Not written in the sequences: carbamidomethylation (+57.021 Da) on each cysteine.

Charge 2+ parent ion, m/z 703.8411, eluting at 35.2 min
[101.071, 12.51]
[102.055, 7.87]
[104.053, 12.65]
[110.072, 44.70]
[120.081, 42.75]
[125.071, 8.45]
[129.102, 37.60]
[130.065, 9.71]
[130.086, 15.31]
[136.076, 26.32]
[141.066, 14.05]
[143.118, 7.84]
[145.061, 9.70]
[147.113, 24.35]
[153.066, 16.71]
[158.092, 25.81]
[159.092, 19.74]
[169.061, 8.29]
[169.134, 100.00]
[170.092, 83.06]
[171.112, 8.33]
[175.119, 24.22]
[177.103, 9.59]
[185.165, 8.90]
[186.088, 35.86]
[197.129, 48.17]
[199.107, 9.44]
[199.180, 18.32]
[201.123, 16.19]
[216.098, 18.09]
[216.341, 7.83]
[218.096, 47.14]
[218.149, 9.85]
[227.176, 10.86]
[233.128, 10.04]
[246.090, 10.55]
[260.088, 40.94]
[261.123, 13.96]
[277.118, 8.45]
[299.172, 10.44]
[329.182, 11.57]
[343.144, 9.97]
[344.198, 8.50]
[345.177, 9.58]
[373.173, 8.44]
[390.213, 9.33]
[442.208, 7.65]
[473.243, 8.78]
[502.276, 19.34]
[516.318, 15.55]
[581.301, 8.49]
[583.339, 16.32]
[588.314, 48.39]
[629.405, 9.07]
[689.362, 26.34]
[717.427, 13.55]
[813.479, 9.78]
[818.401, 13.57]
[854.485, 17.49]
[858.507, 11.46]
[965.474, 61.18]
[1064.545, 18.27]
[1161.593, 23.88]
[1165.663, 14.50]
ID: NMPVFETPTGWK
Estimated confidence: 99%
Modifications: none | Monoisotopic mass: 1405.6700 Da | Error: -1.7 ppm | Matched intensity: 36% | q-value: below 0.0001 | Source protein: phosphoglucomutase (alpha-D-glucose-1,6-bisphosphate-dependent) (EmuJ_000943900, A0A068YB15) | Residues: 358-369 | Protein's organism: Echinococcus multilocularis | Residues whose order the peaks leave open: N1-M2, P8-T9, G10-W11
Marked peaks: imm E at 102.055 | imm M at 104.053 | imm F at 120.081 | y1-H2O at 129.102 | y1-NH3 at 130.086 | y1 at 147.113 | imm W at 159.092 | a2 at 218.096 | b2 at 246.090 | b3 at 343.144 | int PVF at 344.198 | y3 at 390.213 | b4 at 442.208 | int PVFE at 473.243 | y10++ at 581.301 | y5 at 588.314 | y6 at 689.362 | y7 at 818.401 | y8 at 965.474 | y9 at 1064.545 | y10 at 1161.593
Looks chimeric with: SGDIVLVHSAGGGVGTAIGQLAK (3+), giving b2 at 145.061 | y2 at 218.149 | b3 at 260.088 | b4 at 373.173 | y5 at 516.318 | y9 at 858.507

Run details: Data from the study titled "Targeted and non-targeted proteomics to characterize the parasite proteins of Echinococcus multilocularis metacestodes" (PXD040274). Origin (species): Echinococcus multilocularis. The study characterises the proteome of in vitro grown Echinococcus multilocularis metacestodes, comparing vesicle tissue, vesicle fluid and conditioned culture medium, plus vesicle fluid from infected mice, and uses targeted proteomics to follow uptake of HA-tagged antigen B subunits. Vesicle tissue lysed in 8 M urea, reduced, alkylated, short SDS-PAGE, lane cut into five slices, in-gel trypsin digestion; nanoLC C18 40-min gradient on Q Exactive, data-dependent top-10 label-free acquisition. Sample details: material: metacestode vesicle tissue; method: nanoLC C18, Q Exactive, data-dependent label-free. Digestion protease: trypsin. Fragmentation method: HCD.